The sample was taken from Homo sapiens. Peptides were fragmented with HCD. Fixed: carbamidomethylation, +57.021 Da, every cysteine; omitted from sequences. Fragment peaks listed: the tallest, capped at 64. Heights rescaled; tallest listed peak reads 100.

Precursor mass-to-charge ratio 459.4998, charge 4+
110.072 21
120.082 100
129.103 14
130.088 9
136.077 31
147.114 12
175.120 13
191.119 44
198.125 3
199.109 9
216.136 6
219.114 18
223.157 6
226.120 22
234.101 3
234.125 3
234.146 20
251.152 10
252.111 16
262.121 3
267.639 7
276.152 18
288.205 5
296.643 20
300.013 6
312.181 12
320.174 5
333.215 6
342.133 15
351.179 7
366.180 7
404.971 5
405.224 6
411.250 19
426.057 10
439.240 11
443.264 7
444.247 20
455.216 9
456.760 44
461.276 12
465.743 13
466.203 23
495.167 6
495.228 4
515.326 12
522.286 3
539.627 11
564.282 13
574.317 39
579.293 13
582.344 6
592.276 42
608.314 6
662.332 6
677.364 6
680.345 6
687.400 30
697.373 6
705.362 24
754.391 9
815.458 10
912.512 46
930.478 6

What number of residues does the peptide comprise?
15 residues in total.

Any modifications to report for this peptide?
No modifications to list.

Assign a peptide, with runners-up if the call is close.
FAPEDIHIPQIYVHR
Match confidence: 99%

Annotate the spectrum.
110.072 [immonium H]; 120.082 [immonium F]; 136.077 [immonium Y]; 175.120 [y1]; 191.119 [a2]; 198.125 [int PQ-28]; 219.114 [b2]; 223.157 [int IH-28]; 226.120 [int PQ]; 251.152 [int IH]; 312.181 [y2]; 342.133 [int PED]; 366.180 [int DIH]; 404.971 [y13^4+]; 405.224 [y13^4+ iso1]; 411.250 [y3]; 455.216 [int PEDI]; 456.760 [y7^2+]; 539.627 [y13^3+]; 574.317 [y4]; 592.276 [int PEDIH]; 687.400 [y5]; 705.362 [int PEDIHI]; 815.458 [y6]; 912.512 [y7]